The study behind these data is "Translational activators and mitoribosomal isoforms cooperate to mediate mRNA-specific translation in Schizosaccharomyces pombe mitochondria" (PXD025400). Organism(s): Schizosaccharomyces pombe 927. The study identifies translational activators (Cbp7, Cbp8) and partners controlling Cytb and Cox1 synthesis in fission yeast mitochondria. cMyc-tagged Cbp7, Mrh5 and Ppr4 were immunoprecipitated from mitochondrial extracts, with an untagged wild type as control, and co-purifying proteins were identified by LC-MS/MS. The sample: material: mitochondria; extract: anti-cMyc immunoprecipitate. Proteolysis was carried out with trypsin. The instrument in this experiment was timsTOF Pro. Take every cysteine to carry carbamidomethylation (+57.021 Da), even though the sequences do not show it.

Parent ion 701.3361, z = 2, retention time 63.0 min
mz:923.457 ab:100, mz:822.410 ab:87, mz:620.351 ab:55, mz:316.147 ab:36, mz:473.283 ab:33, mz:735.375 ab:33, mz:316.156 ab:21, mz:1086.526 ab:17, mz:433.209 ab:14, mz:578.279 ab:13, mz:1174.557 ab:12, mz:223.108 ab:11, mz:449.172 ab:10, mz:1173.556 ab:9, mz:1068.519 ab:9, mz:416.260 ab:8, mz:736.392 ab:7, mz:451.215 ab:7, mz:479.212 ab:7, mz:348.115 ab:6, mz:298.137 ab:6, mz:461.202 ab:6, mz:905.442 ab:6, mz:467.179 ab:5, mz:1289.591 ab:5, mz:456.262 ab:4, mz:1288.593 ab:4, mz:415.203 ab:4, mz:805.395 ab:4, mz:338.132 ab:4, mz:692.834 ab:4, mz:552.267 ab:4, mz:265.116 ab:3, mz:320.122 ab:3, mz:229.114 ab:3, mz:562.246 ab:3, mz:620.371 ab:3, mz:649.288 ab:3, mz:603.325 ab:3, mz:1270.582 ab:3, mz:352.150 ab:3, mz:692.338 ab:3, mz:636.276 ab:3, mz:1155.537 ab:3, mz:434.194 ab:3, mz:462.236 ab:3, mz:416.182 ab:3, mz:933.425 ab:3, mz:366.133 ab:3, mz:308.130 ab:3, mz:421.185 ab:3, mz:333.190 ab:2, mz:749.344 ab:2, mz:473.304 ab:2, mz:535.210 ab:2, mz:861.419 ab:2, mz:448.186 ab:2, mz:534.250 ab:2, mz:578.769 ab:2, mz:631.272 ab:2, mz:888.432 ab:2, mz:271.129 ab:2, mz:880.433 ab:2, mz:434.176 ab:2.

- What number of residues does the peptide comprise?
  Length: 13 residues.

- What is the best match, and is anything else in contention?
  {"IDSYTSDFGGAIR": 0.99}

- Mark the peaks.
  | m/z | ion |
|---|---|
| 416.260 | y4 |
| 473.283 | y5 |
| 620.351 | y6 |
| 735.375 | y7 |
| 822.410 | y8 |
| 923.457 | y9 |
| 462.236 | y9++ |
| 1086.526 | y10 |
| 1173.556 | y11 |
| 1288.593 | y12 |
| 229.114 | b2 |
| 316.147 | b3 |
| 479.212 | b4 |
| 456.262 | y5-NH3 |
| 603.325 | y6-NH3 |
| 805.395 | y8-NH3 |
| 905.442 | y9-H2O |
| 1068.519 | y10-H2O |
| 1155.537 | y11-H2O |
| 578.279 | y11-H2O++ |
| 578.769 | y11-NH3++ |
| 1270.582 | y12-H2O |
| 636.276 | y12-NH3++ |
| 298.137 | b3-H2O |
| 461.202 | b4-H2O |
| 562.246 | b5-H2O |
| 649.288 | b6-H2O |
| 451.215 | a4 |
| 692.338 | parent-H2O++ |
| 692.834 | parent-NH3++ |
| 265.116 | internal YT |
| 320.122 | internal DFG |
| 352.150 | internal SYT |
| 467.179 | internal DSYT |
| 1174.557 | y11 isotope |
| 1289.591 | y12 isotope |

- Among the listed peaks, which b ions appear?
  b2, b3 and b4.